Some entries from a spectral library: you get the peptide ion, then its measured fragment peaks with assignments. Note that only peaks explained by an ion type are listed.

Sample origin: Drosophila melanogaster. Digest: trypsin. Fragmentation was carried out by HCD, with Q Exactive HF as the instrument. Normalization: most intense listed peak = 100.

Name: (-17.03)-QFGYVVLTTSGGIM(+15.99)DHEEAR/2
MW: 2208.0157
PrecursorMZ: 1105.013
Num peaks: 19
246.155 9 y2
451.199 54 a4
479.193 64 b4
550.267 37 a5
578.262 100 b5
641.302 36 y5
677.328 44 b6
756.334 9 y6
790.416 12 b7
1066.491 17 y10-64
1130.492 19 y10
1153.522 15 y11-64
1217.516 24 y11
1254.573 20 y12-64
1318.570 33 y12
1355.621 38 y13-64
1419.609 54 y13
1532.702 48 y14
1631.771 26 y15
How sure: firm, 99%